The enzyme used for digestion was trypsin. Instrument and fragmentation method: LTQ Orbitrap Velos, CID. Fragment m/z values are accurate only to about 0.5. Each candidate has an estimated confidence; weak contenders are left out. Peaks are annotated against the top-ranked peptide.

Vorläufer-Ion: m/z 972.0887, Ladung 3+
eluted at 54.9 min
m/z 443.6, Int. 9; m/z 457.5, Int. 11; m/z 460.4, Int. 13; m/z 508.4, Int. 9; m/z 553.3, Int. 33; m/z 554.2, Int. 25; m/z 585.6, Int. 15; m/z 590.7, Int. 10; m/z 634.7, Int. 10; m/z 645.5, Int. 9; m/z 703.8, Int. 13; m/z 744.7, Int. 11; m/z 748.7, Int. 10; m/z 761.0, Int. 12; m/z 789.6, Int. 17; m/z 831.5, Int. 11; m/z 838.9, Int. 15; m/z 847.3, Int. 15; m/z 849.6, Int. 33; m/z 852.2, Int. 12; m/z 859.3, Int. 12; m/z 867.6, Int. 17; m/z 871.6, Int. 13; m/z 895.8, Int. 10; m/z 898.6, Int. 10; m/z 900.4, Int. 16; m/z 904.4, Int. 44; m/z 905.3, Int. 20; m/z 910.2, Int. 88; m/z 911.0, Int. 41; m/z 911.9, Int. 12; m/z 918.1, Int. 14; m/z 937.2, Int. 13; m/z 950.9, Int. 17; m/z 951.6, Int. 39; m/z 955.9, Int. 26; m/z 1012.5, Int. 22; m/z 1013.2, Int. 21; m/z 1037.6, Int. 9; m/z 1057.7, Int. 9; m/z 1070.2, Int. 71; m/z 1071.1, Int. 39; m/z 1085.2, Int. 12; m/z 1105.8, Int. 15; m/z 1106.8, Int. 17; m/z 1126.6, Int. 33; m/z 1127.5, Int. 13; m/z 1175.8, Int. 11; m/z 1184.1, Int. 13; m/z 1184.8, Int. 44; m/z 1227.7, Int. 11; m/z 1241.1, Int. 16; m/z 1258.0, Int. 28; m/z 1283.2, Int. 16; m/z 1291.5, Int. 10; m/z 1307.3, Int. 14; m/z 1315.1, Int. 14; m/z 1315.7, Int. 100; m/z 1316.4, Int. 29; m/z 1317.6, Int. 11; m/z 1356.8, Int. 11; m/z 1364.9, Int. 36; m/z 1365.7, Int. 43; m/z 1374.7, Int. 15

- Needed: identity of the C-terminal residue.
  Arginine, symbol R.

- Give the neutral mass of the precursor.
  Result 2913.244 Da; calc: (m/z − 1.00728) × 3.

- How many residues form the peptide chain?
  A total of 26 residues.

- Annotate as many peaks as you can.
  1105.8 (y9+), 553.3 (y9++), 761.0 (y13++), 789.6 (y14++ +G), 847.3 (y15++ +D), 904.4 (y16++ +D), 1012.5 (y18++ +DT), 1070.2 (y19++ +D), 1126.6 (y20++ +L), 1184.1 (y21++ +D), 1258.0 (y22++ +M(ox)), 1315.1 (y23++ +D), 1364.9 (y24++ +V), 910.2 (y24+++)

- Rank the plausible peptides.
    SVVDM(ox)DLDDTDDGDDNAPLFYQPGKR [almost certain, 99%]

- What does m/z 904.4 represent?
  m/z 904.4 corresponds to y16++, i.e. the last 16 residues (DDGDDNAPLFYQPGKR), charge 2+.

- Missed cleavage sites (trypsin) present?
  The number of missed sites is 1: after K25.